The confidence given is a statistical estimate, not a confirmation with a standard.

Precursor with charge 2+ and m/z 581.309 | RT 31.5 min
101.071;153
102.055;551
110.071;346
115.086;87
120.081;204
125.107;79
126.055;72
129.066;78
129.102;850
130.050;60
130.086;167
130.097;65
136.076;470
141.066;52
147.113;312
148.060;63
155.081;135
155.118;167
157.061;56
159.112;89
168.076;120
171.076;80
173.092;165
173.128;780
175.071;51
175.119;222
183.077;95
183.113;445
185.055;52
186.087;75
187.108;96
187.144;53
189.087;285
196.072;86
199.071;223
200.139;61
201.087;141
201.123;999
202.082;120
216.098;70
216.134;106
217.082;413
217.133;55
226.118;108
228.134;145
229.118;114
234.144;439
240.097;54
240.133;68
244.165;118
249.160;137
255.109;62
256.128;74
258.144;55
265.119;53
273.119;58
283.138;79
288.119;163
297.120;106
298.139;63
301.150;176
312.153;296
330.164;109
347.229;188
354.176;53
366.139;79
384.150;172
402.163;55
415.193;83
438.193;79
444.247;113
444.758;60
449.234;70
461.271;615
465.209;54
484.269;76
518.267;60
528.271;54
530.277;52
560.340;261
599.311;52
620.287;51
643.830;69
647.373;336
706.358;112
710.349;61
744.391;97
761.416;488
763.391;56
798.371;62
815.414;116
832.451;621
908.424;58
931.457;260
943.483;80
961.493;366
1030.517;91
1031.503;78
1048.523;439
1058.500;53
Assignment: LSEANSVNLSK
Certainty: 99%
Modified residues: none
Formula: C48H84N14O19
Calculated monoisotopic mass: 1160.6037 Da
Share of listed intensity explained: 67%
Cleavages seen: 10 of 10
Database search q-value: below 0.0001
Precursor neutral mass: 1160.603 Da
Order taken from the database: none
Matched peaks:
y_1 147.113
y_2 234.144
y_3 347.229
y_4 461.271
y_5 560.340
y_6 647.373
y_7 761.416
y_8 832.451
y_9 961.493
y_10 1048.523
b_2 201.123
b_3 330.164
y_1-H2O 129.102
y_1-NH3 130.086
y_2-H2O 216.134
y_4-NH3 444.247
y_7-NH3 744.391
y_9-H2O 943.483
y_10-H2O 1030.517
y_10-NH3 1031.503
b_2-H2O 183.113
b_3-H2O 312.153
a_2 173.128
int. SV-CO 159.112
int. EA-CO 173.092
int. EA-H2O 183.077
int. AN 186.087
int. SV 187.108
int. SE-CO 189.087
int. SE-H2O 199.071
int. NL-CO 200.139
int. EA 201.087
int. NS 202.082
int. SE 217.082
int. NL 228.134
int. ANS-H2O 255.109
int. ANS 273.119
int. NSV-H2O 283.138
int. SEA 288.119
int. NSV 301.150
int. SEAN 402.163
int. NSVN 415.193
imm. E 102.055

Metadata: Species: Drosophila melanogaster. Proteolysis: trypsin. Setup: Q Exactive, HCD.